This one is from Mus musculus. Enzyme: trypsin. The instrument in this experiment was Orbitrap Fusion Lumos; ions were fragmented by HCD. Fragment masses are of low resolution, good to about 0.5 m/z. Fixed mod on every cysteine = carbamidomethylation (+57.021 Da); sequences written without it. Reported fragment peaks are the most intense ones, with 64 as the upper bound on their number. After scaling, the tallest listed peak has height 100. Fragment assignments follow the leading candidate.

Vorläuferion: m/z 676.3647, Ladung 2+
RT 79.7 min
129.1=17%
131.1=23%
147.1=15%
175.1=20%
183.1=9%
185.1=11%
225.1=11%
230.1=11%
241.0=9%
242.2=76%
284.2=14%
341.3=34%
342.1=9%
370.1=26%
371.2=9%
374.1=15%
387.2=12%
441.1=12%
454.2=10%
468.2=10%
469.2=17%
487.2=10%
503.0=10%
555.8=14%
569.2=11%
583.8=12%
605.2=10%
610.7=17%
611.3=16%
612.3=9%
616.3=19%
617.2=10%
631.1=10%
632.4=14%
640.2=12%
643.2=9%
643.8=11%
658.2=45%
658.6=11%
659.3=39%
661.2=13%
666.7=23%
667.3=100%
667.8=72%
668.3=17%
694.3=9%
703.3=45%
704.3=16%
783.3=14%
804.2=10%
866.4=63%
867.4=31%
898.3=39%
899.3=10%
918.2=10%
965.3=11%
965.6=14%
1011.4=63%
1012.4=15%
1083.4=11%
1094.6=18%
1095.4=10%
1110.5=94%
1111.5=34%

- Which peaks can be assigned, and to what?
  667.3 -> precursor-18^2+, 1110.5 -> y9, 242.2 -> b2, 1011.4 -> y8, 898.3 -> y7, 1111.5 -> y9 13C, 341.3 -> b3, 129.1 -> y1-18, 147.1 -> y1, 1012.4 -> y8 13C, 284.2 -> y2, 555.8 -> y9^2+, 783.3 -> y6, 225.1 -> b2-17, 569.2 -> b5, 454.2 -> b4, 899.3 -> y7 13C

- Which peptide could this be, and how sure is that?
  LQVLDQELEHK (99%)

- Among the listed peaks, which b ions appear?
  b2, b3, b4 and b5.

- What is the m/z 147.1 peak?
  The ion y1 accounts for m/z 147.1: the last residue (K), charge 1+.

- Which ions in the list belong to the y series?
  y1, y2, y6, y7, y8 and y9.

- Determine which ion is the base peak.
  m/z 667.3 is precursor-18^2+: the whole peptide after loss of water.